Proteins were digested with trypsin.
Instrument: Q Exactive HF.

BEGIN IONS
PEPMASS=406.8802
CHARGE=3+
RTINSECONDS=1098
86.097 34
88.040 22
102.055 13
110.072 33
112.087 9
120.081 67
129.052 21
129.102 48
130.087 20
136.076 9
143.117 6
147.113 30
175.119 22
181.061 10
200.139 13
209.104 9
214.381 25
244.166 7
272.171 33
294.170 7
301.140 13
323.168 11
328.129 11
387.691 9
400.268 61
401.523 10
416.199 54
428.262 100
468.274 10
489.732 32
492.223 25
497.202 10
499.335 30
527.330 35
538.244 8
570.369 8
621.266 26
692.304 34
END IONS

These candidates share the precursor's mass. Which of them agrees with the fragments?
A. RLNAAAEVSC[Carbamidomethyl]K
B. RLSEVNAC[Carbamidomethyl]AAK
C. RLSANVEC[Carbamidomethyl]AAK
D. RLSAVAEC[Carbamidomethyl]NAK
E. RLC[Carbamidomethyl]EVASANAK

RLSAVAEC[Carbamidomethyl]NAK, option D. A count of matched b and y ions gives 1 for A, 1 for B, 2 for C, 6 for D and 1 for E.

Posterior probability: 99%
Fragment matches:
y1 147.113
y4 492.223
y5 621.266
y6 692.304
b4 428.262
b5 527.330
y1-H2O 129.102
y1-NH3 130.087
y2-H2O 200.139
a4 400.268
a5 499.335
L/I immonium 86.097
E immonium 102.055
R-NH3 immonium 112.087